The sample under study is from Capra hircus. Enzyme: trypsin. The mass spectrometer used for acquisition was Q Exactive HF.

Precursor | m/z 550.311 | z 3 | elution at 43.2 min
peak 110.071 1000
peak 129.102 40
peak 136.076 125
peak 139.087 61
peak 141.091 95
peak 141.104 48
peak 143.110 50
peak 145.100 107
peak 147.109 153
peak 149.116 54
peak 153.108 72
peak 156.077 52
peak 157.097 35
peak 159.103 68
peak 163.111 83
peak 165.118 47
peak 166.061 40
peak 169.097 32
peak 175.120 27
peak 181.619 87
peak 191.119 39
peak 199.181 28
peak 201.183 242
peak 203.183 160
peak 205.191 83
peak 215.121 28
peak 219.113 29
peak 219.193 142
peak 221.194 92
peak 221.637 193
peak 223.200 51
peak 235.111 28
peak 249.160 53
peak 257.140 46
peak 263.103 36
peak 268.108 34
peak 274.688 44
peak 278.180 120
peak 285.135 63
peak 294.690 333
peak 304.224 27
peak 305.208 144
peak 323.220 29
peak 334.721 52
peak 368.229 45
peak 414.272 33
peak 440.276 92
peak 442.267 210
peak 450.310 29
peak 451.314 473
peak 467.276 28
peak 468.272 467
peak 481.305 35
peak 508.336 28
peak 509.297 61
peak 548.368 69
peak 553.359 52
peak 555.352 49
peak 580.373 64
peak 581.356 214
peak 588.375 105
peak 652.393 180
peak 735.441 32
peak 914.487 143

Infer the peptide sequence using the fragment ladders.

Taking the precursor at m/z 550.311 with its charge of 3+, we get a neutral mass of 1647.911 Da.

With water plus a proton (19.018) as the starting point, the y ladder from the C-terminus reads:
y1 451.314: +432.296 = K(+304.21)
y2 588.375: +137.061 = H
y3 735.441: +147.066 = F
From the last y ion to the whole peptide (MH+): 913.48 = a gap, left open

b series read N-terminus first; origin at a proton (1.007):
b1 468.272: +467.265 = Y with the terminal +304.21
b2 581.356: +113.084 = L/I
b3 652.393: +71.037 = A
b5 914.487: +262.094 = a mass that would fit D + F, or M + M
Between the last b ion and the whole peptide (MH+ - H2O): 716.42 = a gap, left open

These singly charged ions give only part of the sequence: [iTRAQ8plex]-YLA[262.094]FHK[iTRAQ8plex]. L stands for leucine or isoleucine, which have the same mass.

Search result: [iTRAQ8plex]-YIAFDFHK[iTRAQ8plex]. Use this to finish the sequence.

FD accounts for the 262.094 gap (calc. 262.095).
Whole peptide: calculated 1647.923 Da, measured 1647.911.

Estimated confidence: confident
Assignments: 110.07 is immonium H, 136.08 is immonium Y, 191.12 is internal AF-CO, 219.11 is internal AF, 257.14 is internal FH-CO, 263.10 is internal FD, 285.14 is internal FH, 294.69 is y_2++, 305.21 is cleaved tag, 440.28 is a_1+, 451.31 is y_1+, 468.27 is b_1+, 553.36 is a_2+, 581.36 is b_2+, 588.38 is y_2+, 652.39 is b_3+, 735.44 is y_3+, 914.49 is b_5+